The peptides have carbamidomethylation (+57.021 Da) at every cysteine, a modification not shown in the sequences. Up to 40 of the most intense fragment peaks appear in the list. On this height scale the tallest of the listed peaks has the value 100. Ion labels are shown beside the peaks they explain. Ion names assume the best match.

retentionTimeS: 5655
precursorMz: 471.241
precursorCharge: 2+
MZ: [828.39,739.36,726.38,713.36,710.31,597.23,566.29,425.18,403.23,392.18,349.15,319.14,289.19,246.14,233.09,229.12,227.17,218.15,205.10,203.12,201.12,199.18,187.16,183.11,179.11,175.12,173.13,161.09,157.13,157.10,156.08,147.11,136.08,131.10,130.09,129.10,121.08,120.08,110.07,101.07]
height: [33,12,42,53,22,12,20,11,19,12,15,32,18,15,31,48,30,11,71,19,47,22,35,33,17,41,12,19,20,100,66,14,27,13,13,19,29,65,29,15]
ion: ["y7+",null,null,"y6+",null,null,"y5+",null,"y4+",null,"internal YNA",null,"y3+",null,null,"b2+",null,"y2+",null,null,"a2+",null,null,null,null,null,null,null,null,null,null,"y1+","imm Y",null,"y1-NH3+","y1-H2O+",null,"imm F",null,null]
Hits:
  LDFYNAAK	0.99
Modifications: none; Molecular formula: C44H64N10O13; Share of listed intensity explained: 35%; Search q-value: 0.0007; Stretches of unproven order: none

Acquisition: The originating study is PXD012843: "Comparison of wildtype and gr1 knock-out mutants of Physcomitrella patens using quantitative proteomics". The origin of the sample is Physcomitrium patens. Protein cleavage by trypsin. Fragmentation by HCD; spectra measured on Q Exactive.